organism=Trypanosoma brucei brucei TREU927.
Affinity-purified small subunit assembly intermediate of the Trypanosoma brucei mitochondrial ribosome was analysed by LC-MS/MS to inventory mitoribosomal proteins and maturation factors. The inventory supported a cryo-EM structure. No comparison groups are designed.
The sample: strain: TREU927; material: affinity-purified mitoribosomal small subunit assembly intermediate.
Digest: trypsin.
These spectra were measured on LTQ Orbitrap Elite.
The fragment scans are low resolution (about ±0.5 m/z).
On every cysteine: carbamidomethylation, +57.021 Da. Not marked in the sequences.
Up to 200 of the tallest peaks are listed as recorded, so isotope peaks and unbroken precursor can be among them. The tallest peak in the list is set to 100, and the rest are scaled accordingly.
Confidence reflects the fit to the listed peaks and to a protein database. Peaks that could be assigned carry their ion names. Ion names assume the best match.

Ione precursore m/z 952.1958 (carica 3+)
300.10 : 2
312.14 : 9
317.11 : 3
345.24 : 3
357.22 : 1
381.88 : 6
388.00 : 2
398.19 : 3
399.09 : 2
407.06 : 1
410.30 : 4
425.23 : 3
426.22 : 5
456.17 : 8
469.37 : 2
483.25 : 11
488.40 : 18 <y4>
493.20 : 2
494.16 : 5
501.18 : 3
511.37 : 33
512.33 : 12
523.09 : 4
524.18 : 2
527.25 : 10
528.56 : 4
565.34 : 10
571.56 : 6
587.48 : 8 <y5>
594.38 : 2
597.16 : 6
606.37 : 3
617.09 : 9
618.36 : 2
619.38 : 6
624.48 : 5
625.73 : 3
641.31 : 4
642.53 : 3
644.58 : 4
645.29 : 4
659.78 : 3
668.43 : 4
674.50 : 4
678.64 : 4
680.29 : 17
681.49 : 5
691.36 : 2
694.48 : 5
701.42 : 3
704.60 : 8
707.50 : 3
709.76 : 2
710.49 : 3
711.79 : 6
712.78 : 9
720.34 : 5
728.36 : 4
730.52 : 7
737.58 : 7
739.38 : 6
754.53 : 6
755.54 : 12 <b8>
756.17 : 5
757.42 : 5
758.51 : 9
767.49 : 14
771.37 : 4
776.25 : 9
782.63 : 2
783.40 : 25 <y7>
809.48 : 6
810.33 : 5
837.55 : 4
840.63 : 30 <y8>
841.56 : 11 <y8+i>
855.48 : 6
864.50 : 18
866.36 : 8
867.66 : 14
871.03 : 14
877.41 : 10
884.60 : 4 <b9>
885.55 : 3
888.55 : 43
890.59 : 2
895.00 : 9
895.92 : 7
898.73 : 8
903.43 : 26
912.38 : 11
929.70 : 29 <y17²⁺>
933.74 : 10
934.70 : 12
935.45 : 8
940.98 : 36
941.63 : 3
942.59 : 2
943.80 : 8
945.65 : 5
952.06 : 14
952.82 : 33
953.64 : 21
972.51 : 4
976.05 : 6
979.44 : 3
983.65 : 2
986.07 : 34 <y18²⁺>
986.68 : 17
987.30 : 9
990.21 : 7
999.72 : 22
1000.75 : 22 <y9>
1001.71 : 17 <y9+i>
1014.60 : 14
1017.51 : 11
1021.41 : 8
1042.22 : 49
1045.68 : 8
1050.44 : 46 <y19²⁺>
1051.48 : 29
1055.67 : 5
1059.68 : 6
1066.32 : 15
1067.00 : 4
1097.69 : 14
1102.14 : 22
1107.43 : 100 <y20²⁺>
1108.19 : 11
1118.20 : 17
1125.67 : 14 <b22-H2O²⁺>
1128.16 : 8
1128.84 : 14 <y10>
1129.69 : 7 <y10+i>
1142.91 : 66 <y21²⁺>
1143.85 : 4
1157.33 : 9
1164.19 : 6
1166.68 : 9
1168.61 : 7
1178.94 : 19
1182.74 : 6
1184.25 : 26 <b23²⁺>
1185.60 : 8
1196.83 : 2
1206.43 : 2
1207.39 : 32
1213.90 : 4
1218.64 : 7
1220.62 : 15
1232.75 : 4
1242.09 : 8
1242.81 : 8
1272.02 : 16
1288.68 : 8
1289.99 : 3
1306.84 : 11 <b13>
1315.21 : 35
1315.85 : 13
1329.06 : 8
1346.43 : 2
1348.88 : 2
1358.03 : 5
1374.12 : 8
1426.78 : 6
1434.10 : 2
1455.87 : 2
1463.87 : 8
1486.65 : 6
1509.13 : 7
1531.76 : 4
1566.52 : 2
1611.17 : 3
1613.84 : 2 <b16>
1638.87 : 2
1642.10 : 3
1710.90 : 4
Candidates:
* ILSEGAALELPVIADVLQCGPVVSLLR and a sodium ion in place of a proton (+21.982 Da), position not fixed by the fragments (prob. 0.90)
From protein: Uncharacterized protein (10C8.270, Q587G7) | Organism: Trypanosoma brucei